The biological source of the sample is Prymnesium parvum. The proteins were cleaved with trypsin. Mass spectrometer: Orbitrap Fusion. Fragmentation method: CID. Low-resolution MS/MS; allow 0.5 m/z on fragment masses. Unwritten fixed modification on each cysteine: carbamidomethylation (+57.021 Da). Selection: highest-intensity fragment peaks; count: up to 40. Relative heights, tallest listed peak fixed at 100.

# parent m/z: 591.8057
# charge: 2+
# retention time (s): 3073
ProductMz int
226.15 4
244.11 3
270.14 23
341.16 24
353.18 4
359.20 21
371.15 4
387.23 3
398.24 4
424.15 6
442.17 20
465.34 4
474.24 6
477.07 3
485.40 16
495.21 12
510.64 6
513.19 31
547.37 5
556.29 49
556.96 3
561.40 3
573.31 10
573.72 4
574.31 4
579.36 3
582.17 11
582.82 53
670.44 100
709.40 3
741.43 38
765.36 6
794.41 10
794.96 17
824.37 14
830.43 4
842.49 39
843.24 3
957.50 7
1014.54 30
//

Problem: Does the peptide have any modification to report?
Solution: No, nothing to report.

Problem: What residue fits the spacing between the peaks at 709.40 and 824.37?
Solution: Between the peaks lies a gap of 114.97, matching aspartate (D), for which the residue mass is 115.03.

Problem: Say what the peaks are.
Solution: 226.15 = b3 | 341.16 = b4 | 359.20 = y3 | 371.15 = y7 2+ | 424.15 = b5-H2O | 442.17 = b5 | 474.24 = y4 | 495.21 = b6-H2O | 513.19 = b6 | 547.37 = y11-H2O 2+ | 556.29 = y11 2+ or y5-NH3 | 573.31 = y5 | 582.82 = parent-H2O 2+ | 670.44 = y6 | 709.40 = b8 | 741.43 = y7 | 824.37 = b9 | 842.49 = y8 | 957.50 = y9 | 1014.54 = y10

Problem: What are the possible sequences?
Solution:
1. APGDTAPVDLAR (high)

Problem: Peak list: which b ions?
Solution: b3, b4, b5, b6, b8 and b9.

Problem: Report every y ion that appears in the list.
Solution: y3, y4, y5, y6, y7, y8, y9 and y10.